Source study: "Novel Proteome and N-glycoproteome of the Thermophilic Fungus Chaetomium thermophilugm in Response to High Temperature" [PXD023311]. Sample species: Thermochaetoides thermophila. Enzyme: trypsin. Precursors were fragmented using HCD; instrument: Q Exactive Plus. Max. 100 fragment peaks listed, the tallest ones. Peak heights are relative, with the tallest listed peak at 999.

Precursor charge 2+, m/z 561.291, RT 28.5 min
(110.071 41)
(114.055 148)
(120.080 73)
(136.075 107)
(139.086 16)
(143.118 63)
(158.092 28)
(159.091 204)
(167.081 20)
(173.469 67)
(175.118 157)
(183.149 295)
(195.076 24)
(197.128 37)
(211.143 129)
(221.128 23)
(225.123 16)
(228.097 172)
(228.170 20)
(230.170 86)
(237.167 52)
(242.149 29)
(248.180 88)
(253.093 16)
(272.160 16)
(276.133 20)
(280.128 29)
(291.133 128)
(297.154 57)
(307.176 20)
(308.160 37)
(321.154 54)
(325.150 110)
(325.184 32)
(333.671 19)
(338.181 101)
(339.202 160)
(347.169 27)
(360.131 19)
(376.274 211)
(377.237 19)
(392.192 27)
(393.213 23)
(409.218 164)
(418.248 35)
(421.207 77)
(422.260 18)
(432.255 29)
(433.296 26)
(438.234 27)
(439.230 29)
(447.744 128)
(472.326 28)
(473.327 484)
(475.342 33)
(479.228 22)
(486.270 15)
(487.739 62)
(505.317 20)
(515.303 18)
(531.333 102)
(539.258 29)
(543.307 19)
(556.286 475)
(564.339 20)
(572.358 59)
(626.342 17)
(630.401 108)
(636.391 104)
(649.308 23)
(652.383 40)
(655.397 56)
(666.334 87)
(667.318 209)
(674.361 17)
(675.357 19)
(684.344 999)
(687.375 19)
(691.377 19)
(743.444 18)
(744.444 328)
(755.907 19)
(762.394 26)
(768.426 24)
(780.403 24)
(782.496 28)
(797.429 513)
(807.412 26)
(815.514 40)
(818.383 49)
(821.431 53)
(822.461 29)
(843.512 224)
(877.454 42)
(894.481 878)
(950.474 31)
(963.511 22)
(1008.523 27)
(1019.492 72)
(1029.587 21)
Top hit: [+42.0106]-ANPLQFAYR (confidence 99%)
PTMs: acetylation on the N-terminus | Theoretical neutral mass: 1120.5665 Da | Intensity explained: 59% | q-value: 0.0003 | Protein: Eukaryotic translation initiation factor 2A (CTHT_0017410, G0S2J1) | Location: 2-10 | Taxon: Chaetomium thermophilum
Marked peaks:
  114.055 b1
  120.080 F immonium
  136.075 Y immonium
  158.092 y1-NH3
  175.118 y1
  183.149 internal-PL-CO
  211.143 internal-PL
  228.097 b2
  242.149 internal-LQ
  276.133 internal-QF
  297.154 a3
  321.154 y2-NH3
  325.150 b3
  325.184 internal-NPL
  338.181 y2
  339.202 internal-PLQ
  347.169 internal-QFA
  392.192 y3-NH3
  409.218 y3
  421.207 b4-NH3
  438.234 b4
  439.230 y7-NH3++
  447.744 y7++
  486.270 internal-PLQF
  539.258 y4-NH3
  556.286 y4
  667.318 y5-NH3
  684.344 y5
  780.403 y6-NH3
  797.429 y6
  877.454 y7-NH3
  894.481 y7
  1008.523 y8